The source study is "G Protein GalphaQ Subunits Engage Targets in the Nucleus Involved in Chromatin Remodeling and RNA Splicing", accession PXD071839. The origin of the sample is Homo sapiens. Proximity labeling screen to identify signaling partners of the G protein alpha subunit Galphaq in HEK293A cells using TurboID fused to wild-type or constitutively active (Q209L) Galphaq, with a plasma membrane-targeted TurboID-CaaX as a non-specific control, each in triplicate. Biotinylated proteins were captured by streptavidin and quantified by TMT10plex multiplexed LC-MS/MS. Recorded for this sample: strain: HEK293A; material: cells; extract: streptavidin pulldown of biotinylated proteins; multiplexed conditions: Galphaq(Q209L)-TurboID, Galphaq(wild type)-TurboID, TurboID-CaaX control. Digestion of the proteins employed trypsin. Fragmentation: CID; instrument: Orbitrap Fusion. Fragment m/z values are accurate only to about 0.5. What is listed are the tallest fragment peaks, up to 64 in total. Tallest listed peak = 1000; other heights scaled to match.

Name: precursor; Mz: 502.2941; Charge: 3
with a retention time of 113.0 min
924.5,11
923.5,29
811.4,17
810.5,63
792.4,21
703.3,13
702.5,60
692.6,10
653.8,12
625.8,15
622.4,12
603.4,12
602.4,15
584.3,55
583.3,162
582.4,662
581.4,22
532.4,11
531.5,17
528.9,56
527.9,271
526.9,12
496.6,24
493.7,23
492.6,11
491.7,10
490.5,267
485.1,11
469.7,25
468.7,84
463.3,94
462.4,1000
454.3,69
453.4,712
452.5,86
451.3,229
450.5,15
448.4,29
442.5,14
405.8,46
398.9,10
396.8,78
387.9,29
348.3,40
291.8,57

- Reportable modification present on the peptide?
  Modified: yes (a TMTpro tag on the N-terminus and a TMTpro tag on K8).

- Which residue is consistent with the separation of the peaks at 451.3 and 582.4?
  Spacing 131.1 -> methionine (M), residue mass 131.0.

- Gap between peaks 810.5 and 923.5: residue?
  Between the peaks lies a gap of 113.0, matching leucine or isoleucine (L/I), for which the residue mass is 113.1.

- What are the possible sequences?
  [+304.2071]-SMVSTIMK[+304.2071] (very strong)

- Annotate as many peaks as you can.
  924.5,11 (b6+i)
923.5,29 (b6)
811.4,17 (b5+i)
810.5,63 (b5)
792.4,21 (b5-18)
703.3,13 (unknown)
702.5,60 (unknown)
692.6,10 (unknown)
653.8,12 (unknown)
625.8,15 (unknown)
622.4,12 (unknown)
603.4,12 (unknown)
602.4,15 (unknown)
584.3,55 (unknown)
583.3,162 (y2+i)
582.4,662 (y2)
581.4,22 (unknown)
532.4,11 (unknown)
531.5,17 (unknown)
528.9,56 (unknown)
527.9,271 (b7^2)
526.9,12 (unknown)
496.6,24 (prec-18^3)
493.7,23 (unknown)
492.6,11 (unknown)
491.7,10 (unknown)
490.5,267 (unknown)
485.1,11 (unknown)
469.7,25 (unknown)
468.7,84 (unknown)
463.3,94 (unknown)
462.4,1000 (b6^2)
454.3,69 (unknown)
453.4,712 (b6-18^2)
452.5,86 (y1+i)
451.3,229 (y1)
450.5,15 (unknown)
448.4,29 (unknown)
442.5,14 (unknown)
405.8,46 (b5^2)
398.9,10 (unknown)
396.8,78 (b5-18^2)
387.9,29 (unknown)
348.3,40 (y3^2)
291.8,57 (y2^2)

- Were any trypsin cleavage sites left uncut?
  No.

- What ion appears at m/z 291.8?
  Assignment for m/z 291.8: y2^2, i.e. the last 2 residues (MK), charge 2+.